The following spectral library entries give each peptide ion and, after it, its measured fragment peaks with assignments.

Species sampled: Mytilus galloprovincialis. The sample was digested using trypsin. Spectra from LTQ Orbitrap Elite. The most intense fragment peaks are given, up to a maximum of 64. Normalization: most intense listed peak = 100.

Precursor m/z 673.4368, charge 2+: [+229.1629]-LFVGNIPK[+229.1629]
110.07 5
120.08 6 immonium F
173.15 6
175.12 2
175.16 2
186.15 7
188.16 7
219.15 4
229.17 5
230.17 100 intact tag
247.15 5
248.18 10
251.25 66
253.26 89
255.25 67
255.26 53
257.26 47
259.26 42
259.28 30
261.16 2
261.27 53
271.14 4 internal VGN
304.17 2 internal FVG
309.25 2
315.26 31 a1+
316.20 3
330.27 2
342.27 2
343.26 43 b1+
351.31 3
356.23 2
376.28 13 y1+
377.24 2
418.21 4 internal FVGN
432.77 2
462.33 11 a2+
472.33 2
473.33 79 y2+
488.32 2
490.33 37 b2+
531.30 2
531.36 2
547.83 2
559.35 3
561.40 6 a3+
586.42 7 y3+
589.39 16 b3+
629.40 5
635.42 4
637.41 6
646.42 18 b4+
660.43 3
700.46 3 y4+
715.44 3
732.47 22 a5+
757.48 10 y5+
759.46 2
760.46 49 b5+
845.55 12 a6+
856.55 3 y6+
873.55 11 b6+
1003.62 5 y7+
1188.73 5
1190.75 6
Conf.: 99%